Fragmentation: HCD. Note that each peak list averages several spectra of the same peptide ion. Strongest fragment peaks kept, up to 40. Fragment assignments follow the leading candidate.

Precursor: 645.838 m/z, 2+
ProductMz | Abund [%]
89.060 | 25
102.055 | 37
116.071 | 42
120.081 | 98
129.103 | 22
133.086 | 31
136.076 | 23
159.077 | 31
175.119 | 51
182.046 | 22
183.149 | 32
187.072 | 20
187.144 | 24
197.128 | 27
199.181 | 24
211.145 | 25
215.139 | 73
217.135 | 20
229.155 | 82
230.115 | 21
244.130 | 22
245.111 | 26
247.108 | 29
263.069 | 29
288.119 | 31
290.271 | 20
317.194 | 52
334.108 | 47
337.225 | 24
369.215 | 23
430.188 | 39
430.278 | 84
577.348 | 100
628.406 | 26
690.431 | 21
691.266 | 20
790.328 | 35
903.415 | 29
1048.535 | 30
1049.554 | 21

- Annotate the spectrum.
    175.119 y1 +R
  317.194 y3 +AA
  430.278 y4 +L
  577.348 y5 +F
  690.431 y6 +L
  1048.535 y9 +DEN
  102.055 a1
  215.139 a2
  120.081 imm F
  1049.554 y9 isotope

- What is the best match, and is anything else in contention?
  ELDENLFLAAR (prob. 99%)

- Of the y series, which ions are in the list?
  y1, y3, y4, y5, y6 and y9.